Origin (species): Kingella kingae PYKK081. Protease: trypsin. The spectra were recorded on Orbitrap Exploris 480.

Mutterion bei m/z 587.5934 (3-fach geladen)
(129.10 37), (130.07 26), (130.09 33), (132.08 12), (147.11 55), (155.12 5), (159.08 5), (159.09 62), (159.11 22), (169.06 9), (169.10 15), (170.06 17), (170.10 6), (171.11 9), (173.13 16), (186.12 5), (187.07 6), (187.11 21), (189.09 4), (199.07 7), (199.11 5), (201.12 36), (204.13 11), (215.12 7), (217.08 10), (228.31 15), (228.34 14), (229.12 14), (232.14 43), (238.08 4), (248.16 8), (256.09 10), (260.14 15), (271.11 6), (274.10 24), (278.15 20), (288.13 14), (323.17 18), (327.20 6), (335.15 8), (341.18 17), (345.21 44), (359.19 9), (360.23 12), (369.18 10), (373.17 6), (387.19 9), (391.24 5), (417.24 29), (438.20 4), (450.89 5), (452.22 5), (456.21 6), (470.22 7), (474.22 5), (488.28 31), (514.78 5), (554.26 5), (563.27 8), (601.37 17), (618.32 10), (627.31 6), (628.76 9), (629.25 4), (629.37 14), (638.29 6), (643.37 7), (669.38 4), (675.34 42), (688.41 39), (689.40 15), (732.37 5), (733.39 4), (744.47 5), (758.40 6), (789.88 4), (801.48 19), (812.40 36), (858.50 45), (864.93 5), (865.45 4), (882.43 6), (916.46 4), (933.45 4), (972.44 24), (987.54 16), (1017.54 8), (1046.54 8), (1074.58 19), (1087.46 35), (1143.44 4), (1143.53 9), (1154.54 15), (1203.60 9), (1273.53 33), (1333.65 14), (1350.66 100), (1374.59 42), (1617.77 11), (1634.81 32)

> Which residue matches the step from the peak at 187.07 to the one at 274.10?
Observed 87.03, residue mass 87.03, matched to serine (S).

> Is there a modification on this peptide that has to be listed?
Yes. Modification list: carbamidomethylation on C8.

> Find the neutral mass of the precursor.
1759.758 Da = 3 × (m/z − 1.00728).

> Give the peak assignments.
a2: 159.08
W immonium: 159.09
b2-H2O: 169.06
b2: 187.07
y2-NH3: 215.12
y2: 232.14
b3-H2O: 256.09
b3: 274.10
a4: 359.19
b4-H2O: 369.18
b4: 387.19
b5-H2O: 470.22
y6: 618.32
y11-NH3^2+: 628.76
y7: 675.34
y8: 812.40
y9: 972.44
y10: 1087.46
b10: 1143.44
y11: 1273.53
y12: 1374.59

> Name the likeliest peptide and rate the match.
EGSITWDC[Carbamidomethyl]HGGTLDGR
Assignment confidence: very high

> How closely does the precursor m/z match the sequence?
A theoretical m/z of 587.5934 puts the error at 0.0 ppm.

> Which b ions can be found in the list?
b2, b3, b4 and b10.

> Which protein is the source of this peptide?
PilA2 (pilA2, B6SE74), residues 119 to 134.

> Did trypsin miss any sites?
No missed cleavages.